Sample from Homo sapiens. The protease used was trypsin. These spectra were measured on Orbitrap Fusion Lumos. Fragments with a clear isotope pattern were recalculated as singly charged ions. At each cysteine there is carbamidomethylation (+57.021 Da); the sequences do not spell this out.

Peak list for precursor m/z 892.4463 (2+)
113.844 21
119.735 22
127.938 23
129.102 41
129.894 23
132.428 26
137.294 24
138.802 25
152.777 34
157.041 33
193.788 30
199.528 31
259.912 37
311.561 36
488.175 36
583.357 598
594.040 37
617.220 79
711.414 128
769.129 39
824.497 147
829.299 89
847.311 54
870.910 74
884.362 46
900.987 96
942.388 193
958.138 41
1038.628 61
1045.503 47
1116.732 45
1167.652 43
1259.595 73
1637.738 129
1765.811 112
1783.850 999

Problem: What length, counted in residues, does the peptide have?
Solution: Length: 15 residues.

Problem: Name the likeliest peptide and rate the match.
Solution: [Gln->pyro-Glu]-QFNDEETLLQPPLTR (0.99)

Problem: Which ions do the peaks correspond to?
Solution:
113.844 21 unknown
119.735 22 unknown
127.938 23 unknown
129.102 41 unknown
129.894 23 unknown
132.428 26 unknown
137.294 24 unknown
138.802 25 unknown
152.777 34 unknown
157.041 33 unknown
193.788 30 unknown
199.528 31 unknown
259.912 37 unknown
311.561 36 unknown
488.175 36 b(4)
583.357 598 y(5)
594.040 37 unknown
617.220 79 b(5)
711.414 128 y(6)
769.129 39 unknown
824.497 147 y(7)
829.299 89 b(7)-H2O
847.311 54 b(7)
870.910 74 unknown
884.362 46 unknown
900.987 96 unknown
942.388 193 b(8)-H2O
958.138 41 unknown
1038.628 61 y(9)
1045.503 47 unknown
1116.732 45 unknown
1167.652 43 unknown
1259.595 73 unknown
1637.738 129 unknown
1765.811 112 unknown
1783.850 999 unknown

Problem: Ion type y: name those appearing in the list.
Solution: y5, y6, y7 and y9.